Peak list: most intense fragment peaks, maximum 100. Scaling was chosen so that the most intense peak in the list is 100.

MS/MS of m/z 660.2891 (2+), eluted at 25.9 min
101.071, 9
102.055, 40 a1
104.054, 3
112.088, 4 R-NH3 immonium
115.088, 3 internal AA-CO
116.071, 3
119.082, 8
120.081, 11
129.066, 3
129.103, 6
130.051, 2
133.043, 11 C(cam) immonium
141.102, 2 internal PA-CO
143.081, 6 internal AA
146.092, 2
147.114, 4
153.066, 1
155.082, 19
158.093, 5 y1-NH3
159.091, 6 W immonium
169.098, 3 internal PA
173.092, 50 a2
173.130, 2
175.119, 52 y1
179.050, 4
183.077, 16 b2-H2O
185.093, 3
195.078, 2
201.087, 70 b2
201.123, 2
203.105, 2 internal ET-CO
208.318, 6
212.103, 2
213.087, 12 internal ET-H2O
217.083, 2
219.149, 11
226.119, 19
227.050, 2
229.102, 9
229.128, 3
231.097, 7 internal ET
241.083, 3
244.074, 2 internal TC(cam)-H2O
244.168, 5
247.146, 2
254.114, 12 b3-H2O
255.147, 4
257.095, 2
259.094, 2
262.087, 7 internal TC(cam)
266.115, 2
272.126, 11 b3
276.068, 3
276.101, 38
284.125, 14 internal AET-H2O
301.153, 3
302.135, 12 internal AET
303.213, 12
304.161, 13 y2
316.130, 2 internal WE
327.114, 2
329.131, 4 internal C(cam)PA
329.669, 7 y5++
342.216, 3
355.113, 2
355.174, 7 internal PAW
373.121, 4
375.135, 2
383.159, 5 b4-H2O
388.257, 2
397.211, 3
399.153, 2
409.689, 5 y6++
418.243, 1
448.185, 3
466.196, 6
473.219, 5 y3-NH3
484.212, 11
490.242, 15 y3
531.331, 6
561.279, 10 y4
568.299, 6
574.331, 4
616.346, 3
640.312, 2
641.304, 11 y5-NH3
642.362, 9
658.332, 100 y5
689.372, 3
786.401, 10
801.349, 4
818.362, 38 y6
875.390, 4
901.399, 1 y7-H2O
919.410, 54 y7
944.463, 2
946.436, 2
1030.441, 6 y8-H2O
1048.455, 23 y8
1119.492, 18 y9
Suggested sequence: EAAETC(cam)PAWER
Reliability: confident
Alternative assignments: none
PTMs: carbamidomethylation on C6 | Elemental formula: C55H82N16O20S | Calculated monoisotopic mass: 1318.5612 Da | Precursor error: +1.9 ppm | Backbone bonds with an ion: 9 of 10 | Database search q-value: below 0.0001 | Organism: Felis catus | Measured neutral mass: 1318.564 Da | Residues the ladder does not order: E1-A2

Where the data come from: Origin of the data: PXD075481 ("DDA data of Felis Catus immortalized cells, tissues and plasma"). The sample is from Felis catus. The peptides result from digestion with trypsin. For these measurements the instrument was Q Exactive HF and fragmentation was done by HCD.